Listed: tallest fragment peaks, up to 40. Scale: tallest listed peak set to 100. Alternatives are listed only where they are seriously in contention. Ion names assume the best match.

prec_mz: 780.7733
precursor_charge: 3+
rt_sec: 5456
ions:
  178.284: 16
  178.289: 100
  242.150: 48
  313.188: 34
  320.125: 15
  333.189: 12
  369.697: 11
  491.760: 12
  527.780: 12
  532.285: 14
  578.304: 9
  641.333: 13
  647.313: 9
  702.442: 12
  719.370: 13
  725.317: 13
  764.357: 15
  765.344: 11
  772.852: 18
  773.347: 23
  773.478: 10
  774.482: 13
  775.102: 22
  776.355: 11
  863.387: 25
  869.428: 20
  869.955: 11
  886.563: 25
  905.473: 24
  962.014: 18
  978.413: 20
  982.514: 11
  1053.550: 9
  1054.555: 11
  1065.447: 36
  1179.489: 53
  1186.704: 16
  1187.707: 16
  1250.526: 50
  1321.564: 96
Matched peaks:
| m/z | ion |
|---|---|
| 702.44 | y6 |
| 773.48 | y7 +A |
| 886.56 | y8 +I |
| 1186.70 | y12 |
| 641.33 | b6 |
| 869.43 | b8 +PM |
| 982.51 | b9 +L |
| 1053.55 | b10 +A |
| 775.10 | prec-NH3+++ |
| 1054.56 | b10 iso1 |
| 1187.71 | y12 iso1 |
Assignment: M(ox)ALIVD(-h2o)PMLATGGSVIATIDLLK 0.35
Neutral mass: 2339.298 Da

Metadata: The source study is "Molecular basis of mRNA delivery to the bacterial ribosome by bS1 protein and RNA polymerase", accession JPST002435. In terms of species, the sample is from Escherichia coli. Digested with trypsin. Instrument: Orbitrap Fusion Lumos (fragmentation by HCD).